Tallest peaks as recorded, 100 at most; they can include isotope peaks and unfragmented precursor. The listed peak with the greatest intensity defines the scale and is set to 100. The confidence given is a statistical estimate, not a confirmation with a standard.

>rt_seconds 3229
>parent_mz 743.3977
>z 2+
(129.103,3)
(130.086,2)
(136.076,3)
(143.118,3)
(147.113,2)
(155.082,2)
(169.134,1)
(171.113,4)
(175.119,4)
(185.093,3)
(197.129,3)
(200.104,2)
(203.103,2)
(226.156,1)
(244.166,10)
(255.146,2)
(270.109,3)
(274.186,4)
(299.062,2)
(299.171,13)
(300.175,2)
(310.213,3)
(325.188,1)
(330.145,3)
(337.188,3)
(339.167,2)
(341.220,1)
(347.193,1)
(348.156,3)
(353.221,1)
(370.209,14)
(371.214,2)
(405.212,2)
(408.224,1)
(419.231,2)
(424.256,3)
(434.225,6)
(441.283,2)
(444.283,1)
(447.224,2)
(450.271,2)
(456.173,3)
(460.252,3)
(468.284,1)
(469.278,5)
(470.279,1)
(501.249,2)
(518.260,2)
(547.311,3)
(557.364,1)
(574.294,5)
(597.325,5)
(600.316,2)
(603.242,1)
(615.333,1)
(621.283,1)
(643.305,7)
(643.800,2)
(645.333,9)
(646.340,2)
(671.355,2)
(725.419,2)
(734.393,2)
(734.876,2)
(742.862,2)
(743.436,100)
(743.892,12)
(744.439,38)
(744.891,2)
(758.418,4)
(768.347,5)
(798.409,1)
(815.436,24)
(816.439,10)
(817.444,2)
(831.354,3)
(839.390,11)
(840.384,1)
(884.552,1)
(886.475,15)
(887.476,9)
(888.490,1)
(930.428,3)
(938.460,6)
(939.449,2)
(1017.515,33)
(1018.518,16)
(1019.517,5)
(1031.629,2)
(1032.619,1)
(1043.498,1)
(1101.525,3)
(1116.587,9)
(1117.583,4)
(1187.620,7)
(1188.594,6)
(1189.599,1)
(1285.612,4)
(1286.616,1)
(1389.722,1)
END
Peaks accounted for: {"175.119": "y1 +R", "274.186": "y2 +V", "460.252": "y4 +GE", "574.294": "y5 +N", "645.333": "y6 +A", "758.418": "y7 +L", "815.436": "y8 +G", "408.224": "y8++", "886.475": "y9 +A", "1017.515": "y10 +M", "1116.587": "y11 +V", "1187.620": "y12 +A", "171.113": "b2 +GL", "299.171": "b3 +Q", "370.209": "b4 +A", "469.278": "b5 +V", "600.316": "b6 +M", "671.355": "b7 +A", "798.409": "y8-NH3", "143.118": "a2", "441.283": "a5", "734.393": "prec-H2O++", "734.876": "prec-NH3++", "200.104": "int. QA", "300.175": "b3 isotope", "371.214": "b4 isotope", "470.279": "b5 isotope", "646.340": "y6 isotope", "816.439": "y8 isotope", "817.444": "y8 2nd isotope", "887.476": "y9 isotope", "1018.518": "y10 isotope", "1019.517": "y10 2nd isotope", "1117.583": "y11 isotope"}
ID: GLQAVMAGLANGEVR
Confidence: very strong, 99%
Not ruled out: none
Mods: none | Formula: C62H108N20O20S | Calculated monoisotopic mass: 1484.7769 Da | Precursor error: +2.6 ppm | Explained intensity: 42% | Bonds covered: 12 of 14 | Protein: BBSome complex member BBS1 (BBS1, Q8NFJ9) | Position in protein: 342-356 | Species: Homo sapiens | Residues the ladder does not order: G1-L2, G12-E13

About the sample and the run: The specimen is from Homo sapiens. The digest was prepared with trypsin. Fragmentation was done with HCD.